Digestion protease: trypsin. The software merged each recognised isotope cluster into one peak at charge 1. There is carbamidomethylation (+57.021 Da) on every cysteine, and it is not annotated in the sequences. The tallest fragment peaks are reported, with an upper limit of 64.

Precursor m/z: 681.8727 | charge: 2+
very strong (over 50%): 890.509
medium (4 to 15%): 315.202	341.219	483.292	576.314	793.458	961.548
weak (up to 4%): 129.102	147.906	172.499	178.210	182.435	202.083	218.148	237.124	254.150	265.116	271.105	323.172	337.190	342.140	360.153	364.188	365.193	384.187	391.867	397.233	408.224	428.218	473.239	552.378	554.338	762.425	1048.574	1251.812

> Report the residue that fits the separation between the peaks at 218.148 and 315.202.
The residue mass of proline (P) is 97.053, which matches the gap of 97.054.

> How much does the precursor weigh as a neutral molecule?
1361.731 Da. Working: subtract the proton mass 1.00728 from the m/z, then multiply by 2.

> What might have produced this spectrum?
1. LSNSAPPAAAPAPAK | secure, 99%

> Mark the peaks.
y1-H2O 129.10, internal SN 202.08, y2 218.15, y3 315.20, internal APPA 337.19, internal SNSA 360.15, b4-H2O 384.19, y9 2+ 397.23, internal PPAAA 408.22, b5 473.24, y5 483.29, y6 554.34, y9 793.46, y10 890.51, y11 961.55, y12 1048.57